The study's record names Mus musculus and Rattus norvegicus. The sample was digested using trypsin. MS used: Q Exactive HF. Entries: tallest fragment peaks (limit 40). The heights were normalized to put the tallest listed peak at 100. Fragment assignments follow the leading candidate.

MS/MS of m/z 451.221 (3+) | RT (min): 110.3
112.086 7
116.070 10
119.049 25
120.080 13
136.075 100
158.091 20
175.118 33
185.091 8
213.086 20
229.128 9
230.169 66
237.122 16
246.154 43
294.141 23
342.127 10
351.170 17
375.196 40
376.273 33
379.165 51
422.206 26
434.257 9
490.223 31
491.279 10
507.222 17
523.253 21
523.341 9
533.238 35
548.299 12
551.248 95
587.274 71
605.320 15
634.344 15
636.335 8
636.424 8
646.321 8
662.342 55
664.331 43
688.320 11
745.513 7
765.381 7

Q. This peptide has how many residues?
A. 10 residues long.

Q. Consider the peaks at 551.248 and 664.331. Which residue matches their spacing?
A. Spacing 113.083 -> leucine or isoleucine (L/I), residue mass 113.084.

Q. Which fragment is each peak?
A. 175.118 [y1 +R] | 246.154 [y2 +A] | 375.196 [y3 +E] | 490.223 [y4 +D] | 587.274 [y5 +P] | 294.141 [y5++] | 688.320 [y6 +T] | 379.165 [b1 +[TMT6plex]-C[Methylthio]] | 551.248 [b3 +AT] | 664.331 [b4 +I] | 765.381 [b5 +T] | 158.091 [y1-NH3] | 229.128 [y2-NH3] | 533.238 [b3-H2O] | 646.321 [b4-H2O] | 351.170 [a1] | 422.206 [a2] | 523.253 [a3] | 636.335 [a4] | 185.091 [PD-CO internal] | 213.086 [PD internal] | 342.127 [PDE internal] | 112.086 [R-NH3 immonium] | 230.169 [whole tag]

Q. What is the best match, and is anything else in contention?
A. [TMT6plex]-C[Methylthio]ATITPDEAR (prob. 99%)

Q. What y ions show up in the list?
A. y1, y2, y3, y4, y5 and y6.